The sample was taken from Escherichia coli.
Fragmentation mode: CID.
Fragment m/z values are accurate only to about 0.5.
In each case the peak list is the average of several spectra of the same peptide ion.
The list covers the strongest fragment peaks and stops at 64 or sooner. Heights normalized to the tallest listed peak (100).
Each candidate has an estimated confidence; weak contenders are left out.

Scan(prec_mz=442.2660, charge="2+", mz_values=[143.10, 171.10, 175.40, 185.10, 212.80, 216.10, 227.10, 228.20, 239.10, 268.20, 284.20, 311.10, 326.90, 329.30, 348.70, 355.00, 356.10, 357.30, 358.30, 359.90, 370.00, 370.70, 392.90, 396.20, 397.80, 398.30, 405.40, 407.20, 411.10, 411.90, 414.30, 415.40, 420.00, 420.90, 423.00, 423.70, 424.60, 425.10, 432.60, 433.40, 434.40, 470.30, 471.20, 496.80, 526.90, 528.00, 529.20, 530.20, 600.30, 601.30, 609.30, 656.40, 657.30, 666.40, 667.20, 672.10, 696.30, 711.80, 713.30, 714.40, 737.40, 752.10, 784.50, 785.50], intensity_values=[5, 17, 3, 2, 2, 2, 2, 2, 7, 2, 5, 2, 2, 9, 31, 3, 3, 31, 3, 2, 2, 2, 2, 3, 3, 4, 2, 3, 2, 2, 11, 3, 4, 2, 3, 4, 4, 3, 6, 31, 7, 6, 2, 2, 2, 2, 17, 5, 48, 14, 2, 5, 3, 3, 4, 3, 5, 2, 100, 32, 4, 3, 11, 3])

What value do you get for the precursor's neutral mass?
882.517 Da. Working: subtract the proton mass 1.00728 from the m/z, then multiply by 2.

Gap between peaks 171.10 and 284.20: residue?
Delta = 113.10; match: leucine or isoleucine (L/I) (residue mass 113.08).

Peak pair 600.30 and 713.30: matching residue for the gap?
The gap comes to 113.00. The residue that fits is leucine or isoleucine (L/I), residue mass 113.08.

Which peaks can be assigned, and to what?
357.30 → y3
414.30 → y4
529.20 → y5
600.30 → y6
713.30 → y7
784.50 → y8
171.10 → b2
284.20 → b3
470.30 → b5
737.40 → b8
143.10 → a2
433.40 → precursor-H2O(2+)
358.30 → y3 iso1
415.40 → y4 iso1
471.20 → b5 iso1
530.20 → y5 iso1
601.30 → y6 iso1
714.40 → y7 iso1
785.50 → y8 iso1

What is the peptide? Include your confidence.
VAIADGPLK
Confidence: 99%